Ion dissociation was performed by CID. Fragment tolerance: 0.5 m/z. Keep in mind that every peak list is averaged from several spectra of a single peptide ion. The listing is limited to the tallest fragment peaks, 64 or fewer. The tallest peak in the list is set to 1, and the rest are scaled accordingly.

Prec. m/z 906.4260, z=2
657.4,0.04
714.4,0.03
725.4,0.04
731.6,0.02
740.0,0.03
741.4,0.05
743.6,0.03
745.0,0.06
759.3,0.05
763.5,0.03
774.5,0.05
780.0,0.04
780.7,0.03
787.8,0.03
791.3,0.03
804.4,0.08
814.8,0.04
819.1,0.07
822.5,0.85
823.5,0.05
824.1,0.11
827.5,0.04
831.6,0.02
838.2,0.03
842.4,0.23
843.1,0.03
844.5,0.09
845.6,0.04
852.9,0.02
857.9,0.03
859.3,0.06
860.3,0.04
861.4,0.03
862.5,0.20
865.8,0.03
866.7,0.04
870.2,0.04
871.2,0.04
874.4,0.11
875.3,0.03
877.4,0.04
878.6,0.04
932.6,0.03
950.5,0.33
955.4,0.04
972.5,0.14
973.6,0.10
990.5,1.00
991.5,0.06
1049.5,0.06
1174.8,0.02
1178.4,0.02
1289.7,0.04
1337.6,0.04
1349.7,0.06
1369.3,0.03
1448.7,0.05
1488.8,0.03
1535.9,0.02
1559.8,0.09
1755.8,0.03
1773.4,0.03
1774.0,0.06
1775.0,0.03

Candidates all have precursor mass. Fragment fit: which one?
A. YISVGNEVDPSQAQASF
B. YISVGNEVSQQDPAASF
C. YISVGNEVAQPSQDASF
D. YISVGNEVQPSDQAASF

D. Count the b and y ions that match: 11 for A, 10 for B, 10 for C and 15 for D.

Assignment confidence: 99%
Annotated peaks: 725.4 -> y7+, 763.5 -> b7+, 804.4 -> y8-H2O+, 822.5 -> y8+, 823.5 -> y8+ isotope, 844.5 -> b8-H2O+, 845.6 -> b8-H2O+ isotope, 862.5 -> b8+, 950.5 -> y9+, 972.5 -> b9-H2O+, 973.6 -> b9-H2O+ isotope, 990.5 -> b9+, 991.5 -> b9+ isotope, 1049.5 -> y10+, 1289.7 -> b12+, 1349.7 -> y13+, 1448.7 -> y14+, 1488.8 -> b14+, 1535.9 -> y15+, 1559.8 -> b15+